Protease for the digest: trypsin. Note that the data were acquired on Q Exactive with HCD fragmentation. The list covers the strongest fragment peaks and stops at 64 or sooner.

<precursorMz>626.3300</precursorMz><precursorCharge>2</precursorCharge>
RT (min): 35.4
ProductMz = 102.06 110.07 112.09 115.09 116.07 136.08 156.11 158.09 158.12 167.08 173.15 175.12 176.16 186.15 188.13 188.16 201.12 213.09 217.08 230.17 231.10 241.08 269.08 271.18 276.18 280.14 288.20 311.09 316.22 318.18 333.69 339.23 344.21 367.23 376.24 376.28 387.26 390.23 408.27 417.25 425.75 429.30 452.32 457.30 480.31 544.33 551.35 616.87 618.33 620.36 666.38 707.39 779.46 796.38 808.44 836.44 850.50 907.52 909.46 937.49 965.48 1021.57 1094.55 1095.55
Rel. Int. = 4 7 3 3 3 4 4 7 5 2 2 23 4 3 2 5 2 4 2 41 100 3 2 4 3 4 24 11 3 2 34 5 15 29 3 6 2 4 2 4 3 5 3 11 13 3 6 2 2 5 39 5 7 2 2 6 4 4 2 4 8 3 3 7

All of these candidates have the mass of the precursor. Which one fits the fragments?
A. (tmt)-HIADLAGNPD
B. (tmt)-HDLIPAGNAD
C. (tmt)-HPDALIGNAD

The answer is A.

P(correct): 0.99
Identified fragments: 110.07 Imm-H, 213.09 y2-H2O, 230.17 whole tag, 231.10 y2, 339.23 a1, 367.23 b1, 390.23 b5++, 425.75 b6++, 452.32 a2, 480.31 b2, 551.35 b3, 666.38 b4, 779.46 b5, 850.50 b6, 907.52 b7, 1021.57 b8